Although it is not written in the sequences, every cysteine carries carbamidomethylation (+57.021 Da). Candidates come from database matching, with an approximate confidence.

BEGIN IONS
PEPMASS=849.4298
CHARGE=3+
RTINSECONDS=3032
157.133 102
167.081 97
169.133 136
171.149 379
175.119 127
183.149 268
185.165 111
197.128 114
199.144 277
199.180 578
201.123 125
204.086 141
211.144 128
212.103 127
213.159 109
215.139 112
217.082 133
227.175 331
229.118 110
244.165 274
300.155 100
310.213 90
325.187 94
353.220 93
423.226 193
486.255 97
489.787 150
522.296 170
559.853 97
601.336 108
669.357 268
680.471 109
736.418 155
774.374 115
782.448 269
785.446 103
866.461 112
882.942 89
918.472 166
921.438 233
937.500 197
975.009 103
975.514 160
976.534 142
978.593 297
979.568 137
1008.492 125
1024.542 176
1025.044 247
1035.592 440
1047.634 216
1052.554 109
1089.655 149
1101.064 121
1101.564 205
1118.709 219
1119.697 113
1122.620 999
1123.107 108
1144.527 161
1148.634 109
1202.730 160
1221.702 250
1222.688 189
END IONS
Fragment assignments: 423.226 (y3); 522.296 (y4); 669.357 (y5); 782.448 (y6); 489.787 (y8^2); 1035.592 (y9); 1122.620 (y10); 1221.702 (y11); 199.144 (b2); 486.255 (b5); 774.374 (b8); 921.438 (b9); 1144.527 (b12-H2O); 171.149 (a2); 310.213 (int(PVL))
Sequence: VVSEASSNFGPSYVSGPVLFVFEK, probability 99%
Mods: none
Bonds covered: 12 of 23
Observed mass: 2545.268 Da
Order not fixed by the main ion series: S3-A5, S6-N8, G10-Y13, P17-V18, F22-K24

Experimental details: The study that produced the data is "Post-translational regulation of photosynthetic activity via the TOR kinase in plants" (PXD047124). Source organism: Nicotiana benthamiana. Recorded for this sample: material: leaf; treatment: AZD-8055 (TOR inhibitor); dose: 10 µM. Proteolysis was carried out with trypsin. Peptides were fragmented with HCD and the spectra were recorded on Q Exactive.